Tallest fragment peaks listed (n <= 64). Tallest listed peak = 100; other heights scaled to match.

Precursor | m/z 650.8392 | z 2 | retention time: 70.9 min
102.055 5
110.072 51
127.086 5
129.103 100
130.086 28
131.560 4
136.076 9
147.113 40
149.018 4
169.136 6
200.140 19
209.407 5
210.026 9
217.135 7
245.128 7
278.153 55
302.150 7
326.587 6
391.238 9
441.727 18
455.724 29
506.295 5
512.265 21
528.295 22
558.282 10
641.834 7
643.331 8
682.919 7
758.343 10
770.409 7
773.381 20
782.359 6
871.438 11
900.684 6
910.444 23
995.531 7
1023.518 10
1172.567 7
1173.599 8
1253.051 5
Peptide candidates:
1) KGPFIDDHLMK	99%
Modified residues: none
Molecular formula: C59H93N15O16S
Calculated monoisotopic mass: 1299.6645 Da
Matched intensity: 78%
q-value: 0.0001
Taxon: Helicobacter pylori
Residues the ladder does not order: P3-F4
Labelled peaks:
  147.11 y1
  278.15 y2
  391.24 y3
  528.30 y4
  643.33 y5
  758.34 y6
  871.44 y7
  558.28 y9++
  1172.57 y10
  773.38 b7
  910.44 b8
  455.72 b8++
  1023.52 b9
  512.27 b9++
  129.10 y1-H2O
  130.09 y1-NH3
  995.53 a9
  641.83 precursor-H2O++
  217.14 internal PF-CO
  245.13 internal PF
  302.15 internal GPF
  110.07 imm. H

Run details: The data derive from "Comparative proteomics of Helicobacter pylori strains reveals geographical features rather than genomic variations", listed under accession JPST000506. The sample: organism: Helicobacter pylori. Cleavage enzyme: trypsin.